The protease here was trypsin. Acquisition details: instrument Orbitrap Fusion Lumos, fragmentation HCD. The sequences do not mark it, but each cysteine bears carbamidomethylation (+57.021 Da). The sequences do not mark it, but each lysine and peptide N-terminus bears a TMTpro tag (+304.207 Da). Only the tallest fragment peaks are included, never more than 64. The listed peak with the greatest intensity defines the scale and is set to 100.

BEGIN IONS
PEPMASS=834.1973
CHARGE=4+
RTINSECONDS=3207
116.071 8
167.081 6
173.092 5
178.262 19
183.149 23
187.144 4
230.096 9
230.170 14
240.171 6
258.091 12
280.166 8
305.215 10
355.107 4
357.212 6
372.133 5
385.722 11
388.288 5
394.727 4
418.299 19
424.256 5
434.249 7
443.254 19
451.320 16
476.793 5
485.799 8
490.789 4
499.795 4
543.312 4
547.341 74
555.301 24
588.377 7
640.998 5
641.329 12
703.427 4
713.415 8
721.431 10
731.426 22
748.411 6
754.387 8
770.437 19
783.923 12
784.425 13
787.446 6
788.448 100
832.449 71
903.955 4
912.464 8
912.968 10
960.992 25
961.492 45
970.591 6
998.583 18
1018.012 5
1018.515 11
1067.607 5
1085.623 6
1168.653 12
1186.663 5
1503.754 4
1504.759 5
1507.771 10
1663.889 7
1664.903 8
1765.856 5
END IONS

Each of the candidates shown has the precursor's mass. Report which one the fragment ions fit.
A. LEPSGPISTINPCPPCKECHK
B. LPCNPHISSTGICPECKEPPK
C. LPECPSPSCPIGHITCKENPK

The peptide is LEPSGPISTINPCPPCKECHK (A). Compare the matched b and y ions: 18 for A, 3 for B and 2 for C.

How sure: high
Annotated peaks:
230.096 → int PC-28
258.091 → int PC
305.215 → intact tag
372.133 → int NPC
418.299 → b1
451.320 → y1
547.341 → b2
555.301 → y8(3+)
588.377 → y2
640.998 → y10(3+)
703.427 → a4
713.415 → b4-18
731.426 → b4
748.411 → y3
770.437 → b5-18
783.923 → y7(2+)
784.425 → y7(2+) M+1
787.446 → int PPCK
788.448 → b5
832.449 → y8(2+)
903.955 → y9-17(2+)
912.464 → y9(2+)
912.968 → y9(2+) M+1
960.992 → y10(2+)
961.492 → y10(2+) M+1
970.591 → a7
998.583 → b7
1018.012 → y11(2+)
1018.515 → y11(2+) M+1
1067.607 → b8-18
1085.623 → b8
1168.653 → b9-18
1186.663 → b9
1663.889 → y8
1664.903 → y8 M+1